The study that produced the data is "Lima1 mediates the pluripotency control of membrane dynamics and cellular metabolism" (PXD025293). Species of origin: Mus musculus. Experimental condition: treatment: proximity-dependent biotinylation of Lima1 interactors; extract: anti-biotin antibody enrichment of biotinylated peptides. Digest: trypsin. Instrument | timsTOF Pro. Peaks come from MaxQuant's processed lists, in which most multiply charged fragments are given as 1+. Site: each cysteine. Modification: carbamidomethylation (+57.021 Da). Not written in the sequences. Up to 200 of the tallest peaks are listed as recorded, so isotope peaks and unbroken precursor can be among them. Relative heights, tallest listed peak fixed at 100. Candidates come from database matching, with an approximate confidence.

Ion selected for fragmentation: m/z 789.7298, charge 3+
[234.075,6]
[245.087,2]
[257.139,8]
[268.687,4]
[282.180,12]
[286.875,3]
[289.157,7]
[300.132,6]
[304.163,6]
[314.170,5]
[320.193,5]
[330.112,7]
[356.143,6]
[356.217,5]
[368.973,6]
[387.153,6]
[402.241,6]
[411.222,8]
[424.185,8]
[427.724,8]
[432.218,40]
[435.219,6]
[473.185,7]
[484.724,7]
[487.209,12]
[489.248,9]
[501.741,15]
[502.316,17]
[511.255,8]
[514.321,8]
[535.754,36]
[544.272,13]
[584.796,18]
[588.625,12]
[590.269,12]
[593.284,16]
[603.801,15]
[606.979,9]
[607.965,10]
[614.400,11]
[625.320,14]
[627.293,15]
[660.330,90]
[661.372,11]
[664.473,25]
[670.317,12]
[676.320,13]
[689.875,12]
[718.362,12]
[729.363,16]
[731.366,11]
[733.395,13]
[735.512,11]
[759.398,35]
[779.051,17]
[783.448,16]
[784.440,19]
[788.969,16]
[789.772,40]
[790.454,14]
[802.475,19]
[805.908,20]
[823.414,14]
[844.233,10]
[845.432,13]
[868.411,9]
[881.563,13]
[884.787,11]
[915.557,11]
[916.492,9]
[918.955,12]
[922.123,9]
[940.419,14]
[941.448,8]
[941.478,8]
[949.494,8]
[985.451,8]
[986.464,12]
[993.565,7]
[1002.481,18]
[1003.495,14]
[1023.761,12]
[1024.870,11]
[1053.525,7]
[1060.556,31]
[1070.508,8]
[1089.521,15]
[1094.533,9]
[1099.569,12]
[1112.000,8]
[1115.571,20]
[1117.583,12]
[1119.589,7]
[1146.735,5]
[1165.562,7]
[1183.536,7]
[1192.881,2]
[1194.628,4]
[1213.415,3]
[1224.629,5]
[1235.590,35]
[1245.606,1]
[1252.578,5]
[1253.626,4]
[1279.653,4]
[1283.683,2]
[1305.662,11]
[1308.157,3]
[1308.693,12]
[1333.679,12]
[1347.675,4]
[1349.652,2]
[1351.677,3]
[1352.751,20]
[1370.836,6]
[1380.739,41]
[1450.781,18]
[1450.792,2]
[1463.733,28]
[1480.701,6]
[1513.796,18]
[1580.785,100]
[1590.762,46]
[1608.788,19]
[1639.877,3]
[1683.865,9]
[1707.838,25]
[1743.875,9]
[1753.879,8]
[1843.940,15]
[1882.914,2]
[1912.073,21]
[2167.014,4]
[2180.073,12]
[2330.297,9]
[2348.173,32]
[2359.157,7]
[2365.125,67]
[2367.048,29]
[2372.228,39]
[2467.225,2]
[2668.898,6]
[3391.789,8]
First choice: QPFTHFLSFFLNEVEVQER (0.90)
Backbone bonds with an ion: 7 of 18 | From protein: Activating signal cointegrator 1 complex subunit 1 (Ascc1, Q9D8Z1) | Protein's organism: Mus musculus | Measured neutral mass: 2366.168 Da | Residues the ladder does not order: Q1-F10, N12-E13, E18-R19
Peak annotations:
| m/z | ion |
|---|---|
| 257.139 | y4-H2O^2 |
| 304.163 | y2 |
| 432.218 | y3 |
| 501.741 | y8^2 |
| 544.272 | b9-H2O^2 |
| 593.284 | b5-H2O |
| 660.330 | y5 |
| 731.366 | b12-H2O^2 |
| 759.398 | y6 |
| 845.432 | b14-H2O^2 |
| 918.955 | b15^2 |
| 941.448 | b8-NH3 |
| 985.451 | y8-NH3 |
| 1002.481 | y8 |
| 1115.571 | y9 |
| 1235.590 | b10-NH3 |
| 1245.606 | y10-NH3 |
| 1347.675 | b11-H2O |
| 1580.785 | a13 |
| 1590.762 | b13-H2O |
| 1608.788 | b13 |
| 1707.838 | b14 |